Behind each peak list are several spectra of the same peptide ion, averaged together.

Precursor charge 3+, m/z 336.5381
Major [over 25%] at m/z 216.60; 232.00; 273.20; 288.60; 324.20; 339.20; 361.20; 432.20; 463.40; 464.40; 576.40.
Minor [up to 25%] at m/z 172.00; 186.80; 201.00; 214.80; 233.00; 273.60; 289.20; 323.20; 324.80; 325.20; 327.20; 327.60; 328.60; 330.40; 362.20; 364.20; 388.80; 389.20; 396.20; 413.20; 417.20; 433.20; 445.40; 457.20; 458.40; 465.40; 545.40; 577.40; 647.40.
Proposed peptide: HIIVLAEGR
ID confidence: 0.99
What each peak is:
- y3, 361.20
- y4, 432.20
- y4 2+, 216.60
- y5, 545.40
- y5 2+, 273.20
- b3, 364.20
- b4, 463.40
- b5, 576.40
- b5 2+, 288.60
- b6, 647.40
- b6 2+, 324.20
- b7 2+, 388.80
- b8 2+, 417.20
- b4 2+ or y2, 232.00
- y3 13C, 362.20
- y4 13C, 433.20
- b4 13C, 464.40
- b5 13C, 577.40

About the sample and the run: Sample species: Danio rerio. These are CID spectra. Low-resolution MS/MS; allow 0.5 m/z on fragment masses.